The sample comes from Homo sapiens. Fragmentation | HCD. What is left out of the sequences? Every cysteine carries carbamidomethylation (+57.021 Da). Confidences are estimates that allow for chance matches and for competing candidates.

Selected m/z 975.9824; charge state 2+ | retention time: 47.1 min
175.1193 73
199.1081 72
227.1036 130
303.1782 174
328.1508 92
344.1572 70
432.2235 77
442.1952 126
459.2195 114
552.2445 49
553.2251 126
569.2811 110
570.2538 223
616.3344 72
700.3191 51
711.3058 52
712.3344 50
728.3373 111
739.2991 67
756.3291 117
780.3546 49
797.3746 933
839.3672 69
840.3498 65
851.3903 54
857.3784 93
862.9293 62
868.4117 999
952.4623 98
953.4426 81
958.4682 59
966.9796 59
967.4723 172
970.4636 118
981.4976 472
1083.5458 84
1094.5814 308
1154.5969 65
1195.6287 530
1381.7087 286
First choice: PETNQWTLIAPMHEQR (prob. 99%)
Chemical formula: C85H131N25O26S
Theoretical neutral mass: 1949.9418 Da
Precursor mass error: +4.3 ppm
Matched intensity: 94%
Protein match: Kelch-like protein 10 (KLHL10, Q6JEL2)
Position in protein: 408-423
Species: Homo sapiens
Matched peaks: 175.1193 y1; 199.1081 a2; 227.1036 b2; 303.1782 y2; 328.1508 b3; 344.1572 internal-TNQ; 432.2235 y3; 442.1952 b4; 552.2445 b5-H2O; 553.2251 b5-NH3; 569.2811 y4; 570.2538 b5; 700.3191 y5; 728.3373 a6; 756.3291 b6; 780.3546 y6-NH3; 797.3746 y6; 839.3672 b7-H2O; 840.3498 b7-NH3; 851.3903 y7-NH3; 857.3784 b7; 862.9293 y14^2+; 868.4117 y7; 952.4623 b8-H2O; 953.4426 b8-NH3; 966.9796 precursor-H2O^2+; 967.4723 precursor-NH3^2+; 970.4636 b8; 981.4976 y8; 1083.5458 b9; 1094.5814 y9; 1154.5969 b10; 1195.6287 y10; 1381.7087 y11